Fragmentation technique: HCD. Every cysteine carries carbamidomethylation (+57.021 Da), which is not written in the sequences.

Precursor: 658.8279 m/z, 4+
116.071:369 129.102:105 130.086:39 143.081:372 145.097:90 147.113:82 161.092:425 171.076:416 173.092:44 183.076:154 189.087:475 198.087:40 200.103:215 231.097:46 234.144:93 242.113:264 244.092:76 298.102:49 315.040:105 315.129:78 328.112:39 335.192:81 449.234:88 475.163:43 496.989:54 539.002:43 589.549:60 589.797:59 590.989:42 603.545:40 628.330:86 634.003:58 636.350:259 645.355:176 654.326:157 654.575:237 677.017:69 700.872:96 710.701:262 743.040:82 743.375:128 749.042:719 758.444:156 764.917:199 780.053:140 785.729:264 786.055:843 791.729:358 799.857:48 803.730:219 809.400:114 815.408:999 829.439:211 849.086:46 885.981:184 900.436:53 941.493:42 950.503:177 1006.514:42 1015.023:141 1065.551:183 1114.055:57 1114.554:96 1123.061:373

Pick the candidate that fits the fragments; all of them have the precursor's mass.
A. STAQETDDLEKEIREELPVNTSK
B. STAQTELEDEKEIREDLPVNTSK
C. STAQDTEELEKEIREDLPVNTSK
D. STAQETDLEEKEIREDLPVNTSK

The peptide is STAQDTEELEKEIREDLPVNTSK (C). Matched b and y ions: 14 for A, 16 for B, 24 for C and 18 for D.

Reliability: 0.99
Fragment assignments:
129.102 → y1-H2O+
130.086 → y1-NH3+
145.097 → internal TA-CO
147.113 → y1+
161.092 → a2+
171.076 → b2-H2O+
173.092 → internal TA
189.087 → b2+
200.103 → internal AQ
231.097 → internal TE
234.144 → y2+
242.113 → b3-H2O+
244.092 → internal QD
315.129 → internal AQD
335.192 → y3+
449.234 → y4+
475.163 → internal DTEE
590.989 → y15+++
628.330 → y6-NH3+
634.003 → y16+++
636.350 → y11++
645.355 → y6+
654.326 → precursor-H2O++++
654.575 → precursor-NH3++++
677.017 → y17+++
700.872 → y12++
710.701 → y18+++
749.042 → y19+++
758.444 → y7+
764.917 → y13++
791.729 → y20+++
815.408 → y21+++
829.439 → y14++
849.086 → y22+++
885.981 → y15++
941.493 → y16-H2O++
950.503 → y16++
1006.514 → y17-NH3++
1015.023 → y17++
1065.551 → y18++
1114.055 → y19-H2O++
1114.554 → y19-NH3++
1123.061 → y19++